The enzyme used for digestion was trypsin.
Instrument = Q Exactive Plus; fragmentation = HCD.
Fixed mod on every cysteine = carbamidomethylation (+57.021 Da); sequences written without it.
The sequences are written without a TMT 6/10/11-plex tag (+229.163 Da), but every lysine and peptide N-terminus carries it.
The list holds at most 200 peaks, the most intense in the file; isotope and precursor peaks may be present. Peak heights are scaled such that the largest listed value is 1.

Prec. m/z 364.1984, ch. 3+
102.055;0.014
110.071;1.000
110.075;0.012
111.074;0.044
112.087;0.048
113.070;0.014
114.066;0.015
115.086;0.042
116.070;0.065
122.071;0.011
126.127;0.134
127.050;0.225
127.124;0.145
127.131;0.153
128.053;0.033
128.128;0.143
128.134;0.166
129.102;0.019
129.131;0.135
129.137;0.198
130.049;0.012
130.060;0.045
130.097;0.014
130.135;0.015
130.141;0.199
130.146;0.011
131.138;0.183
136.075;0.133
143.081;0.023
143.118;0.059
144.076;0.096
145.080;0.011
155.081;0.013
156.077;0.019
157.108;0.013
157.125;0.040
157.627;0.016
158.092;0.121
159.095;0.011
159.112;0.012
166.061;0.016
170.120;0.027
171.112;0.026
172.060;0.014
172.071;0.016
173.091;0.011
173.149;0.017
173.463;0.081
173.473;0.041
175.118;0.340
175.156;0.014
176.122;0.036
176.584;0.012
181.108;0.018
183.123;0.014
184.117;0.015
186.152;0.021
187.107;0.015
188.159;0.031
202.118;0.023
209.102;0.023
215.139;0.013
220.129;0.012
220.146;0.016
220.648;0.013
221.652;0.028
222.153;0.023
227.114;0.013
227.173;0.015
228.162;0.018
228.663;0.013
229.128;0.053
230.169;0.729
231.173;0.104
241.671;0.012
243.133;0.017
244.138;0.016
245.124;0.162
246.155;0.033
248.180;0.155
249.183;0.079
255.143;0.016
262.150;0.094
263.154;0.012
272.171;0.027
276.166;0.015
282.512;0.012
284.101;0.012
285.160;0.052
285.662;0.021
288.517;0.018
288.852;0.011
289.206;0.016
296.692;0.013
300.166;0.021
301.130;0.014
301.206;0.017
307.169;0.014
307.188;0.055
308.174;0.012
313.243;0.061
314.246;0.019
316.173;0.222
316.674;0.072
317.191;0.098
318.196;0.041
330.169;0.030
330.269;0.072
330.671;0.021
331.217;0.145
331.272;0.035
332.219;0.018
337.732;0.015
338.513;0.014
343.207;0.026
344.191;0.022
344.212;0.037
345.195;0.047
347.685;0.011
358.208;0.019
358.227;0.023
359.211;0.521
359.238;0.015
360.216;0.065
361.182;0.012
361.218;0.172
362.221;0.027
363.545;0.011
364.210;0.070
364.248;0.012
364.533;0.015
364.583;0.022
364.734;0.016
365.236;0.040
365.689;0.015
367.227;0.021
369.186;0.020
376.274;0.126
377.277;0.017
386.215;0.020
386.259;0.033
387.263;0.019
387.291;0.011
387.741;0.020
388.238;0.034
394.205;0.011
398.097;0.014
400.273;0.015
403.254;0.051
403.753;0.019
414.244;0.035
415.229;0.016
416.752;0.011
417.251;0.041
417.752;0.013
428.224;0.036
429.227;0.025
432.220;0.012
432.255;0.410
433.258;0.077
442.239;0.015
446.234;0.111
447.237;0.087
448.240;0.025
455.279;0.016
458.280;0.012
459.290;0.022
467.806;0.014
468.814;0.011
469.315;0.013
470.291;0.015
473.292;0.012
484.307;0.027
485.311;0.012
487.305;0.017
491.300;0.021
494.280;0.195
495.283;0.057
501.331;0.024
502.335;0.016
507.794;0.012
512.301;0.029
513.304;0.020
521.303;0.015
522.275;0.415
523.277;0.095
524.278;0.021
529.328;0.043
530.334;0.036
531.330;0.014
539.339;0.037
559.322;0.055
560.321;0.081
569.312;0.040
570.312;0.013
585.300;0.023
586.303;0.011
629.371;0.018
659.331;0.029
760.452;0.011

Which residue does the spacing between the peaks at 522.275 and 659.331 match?
Here the gap is 137.056, a match for histidine (H) with its residue mass of 137.059.

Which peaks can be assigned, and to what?
175.118 y1 +R, 262.150 y2 +S, 361.218 y3 +V, 432.255 y4 +A, 569.312 y5 +H, 285.160 y5^2+, 359.211 b1 +E, 522.275 b2 +Y, 659.331 b3 +H, 330.169 b3^2+, 157.108 y1-H2O, 158.092 y1-NH3, 244.138 y2-H2O, 245.124 y2-NH3, 343.207 y3-H2O, 344.191 y3-NH3, 414.244 y4-H2O, 331.217 a1, 494.280 a2, 143.118 int AV-CO, 159.112 int VS-CO, 171.112 int AV, 181.108 int HA-CO, 187.107 int VS, 209.102 int HA, 301.130 int YH, 102.055 E immonium, 110.071 H immonium, 112.087 R-NH3 immonium, 136.075 Y immonium, 230.169 whole tag, 126.127 reporter ion, 127.124 reporter ion, 127.131 reporter ion, 128.128 reporter ion, 128.134 reporter ion, 129.131 reporter ion, 129.137 reporter ion, 130.135 reporter ion, 130.141 reporter ion, 130.146 reporter ion, 131.138 reporter ion, 111.074 H immonium 13C, 159.095 y1-NH3 13C, 176.122 y1 13C, 231.173 whole tag 13C, 263.154 y2 13C, 285.662 y5^2+ 13C, 330.671 b3^2+ 13C, 332.219 a1 13C, 360.216 b1 13C, 362.221 y3 13C, 433.258 y4 13C, 495.283 a2 13C, 523.277 b2 13C, 524.278 b2 13C2, 570.312 y5 13C

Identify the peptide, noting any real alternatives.
1. EYHAVSR	99%

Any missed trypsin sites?
Count: 0.

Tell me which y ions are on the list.
y1, y2, y3, y4 and y5.